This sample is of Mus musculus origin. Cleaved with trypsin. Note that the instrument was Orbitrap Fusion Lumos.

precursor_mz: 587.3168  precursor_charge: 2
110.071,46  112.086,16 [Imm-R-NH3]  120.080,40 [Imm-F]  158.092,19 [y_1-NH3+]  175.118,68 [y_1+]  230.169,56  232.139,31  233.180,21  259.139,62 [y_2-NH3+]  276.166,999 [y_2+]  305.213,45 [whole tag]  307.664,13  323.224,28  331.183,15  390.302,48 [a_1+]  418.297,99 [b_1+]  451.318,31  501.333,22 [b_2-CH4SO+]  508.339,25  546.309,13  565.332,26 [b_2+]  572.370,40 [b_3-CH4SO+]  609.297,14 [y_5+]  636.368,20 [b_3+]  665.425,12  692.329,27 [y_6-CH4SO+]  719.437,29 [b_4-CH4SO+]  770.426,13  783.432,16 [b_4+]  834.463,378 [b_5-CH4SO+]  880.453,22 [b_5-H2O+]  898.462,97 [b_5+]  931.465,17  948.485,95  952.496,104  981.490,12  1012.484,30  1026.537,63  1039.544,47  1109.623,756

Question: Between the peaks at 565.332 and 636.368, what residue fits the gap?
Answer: Peak-to-peak difference 71.036; matches alanine (A), residue mass 71.037.

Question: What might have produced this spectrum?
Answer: [+304.2071]-LM[+15.9949]AFDTR
Conf.: secure, 99%

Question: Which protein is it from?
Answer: Guanine nucleotide-binding protein subunit alpha-13 (Gna13, P27601), residues 122 to 128.

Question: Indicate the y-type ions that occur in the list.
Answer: y1, y2 and y5.